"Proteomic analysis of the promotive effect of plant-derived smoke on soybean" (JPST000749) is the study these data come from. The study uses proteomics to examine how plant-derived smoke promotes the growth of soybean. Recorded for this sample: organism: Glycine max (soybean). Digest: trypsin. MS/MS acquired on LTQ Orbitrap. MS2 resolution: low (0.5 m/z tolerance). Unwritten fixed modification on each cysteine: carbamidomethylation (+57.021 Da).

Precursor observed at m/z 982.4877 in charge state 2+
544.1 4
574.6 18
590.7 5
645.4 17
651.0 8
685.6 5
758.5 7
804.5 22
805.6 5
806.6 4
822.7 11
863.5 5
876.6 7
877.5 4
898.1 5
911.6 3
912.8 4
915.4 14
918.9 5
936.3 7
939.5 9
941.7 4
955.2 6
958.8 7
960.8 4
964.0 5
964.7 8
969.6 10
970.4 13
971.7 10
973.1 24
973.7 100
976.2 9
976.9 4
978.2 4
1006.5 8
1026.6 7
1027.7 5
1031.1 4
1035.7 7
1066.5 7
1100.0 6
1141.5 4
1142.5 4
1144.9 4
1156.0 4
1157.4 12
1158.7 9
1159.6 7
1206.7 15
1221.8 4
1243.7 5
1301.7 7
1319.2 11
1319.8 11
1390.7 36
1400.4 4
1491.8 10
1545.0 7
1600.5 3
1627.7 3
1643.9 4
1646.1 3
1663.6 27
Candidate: VFCEEELVEAIATATGPK (fairly high, 90%)
Modifications: only the fixed ones; Chemical formula: C86H138N20O30S; Precursor mass error: +0.0 ppm; Intensity explained: 37%
What each peak is: 574.6 (y6) | 645.4 (y7) | 758.5 (y8) | 1006.5 (b8) | 1206.7 (b10) | 1319.8 (b11) | 1390.7 (b12) | 1491.8 (b13) | 1301.7 (b11-H2O) | 973.7 (p-H2O(2+))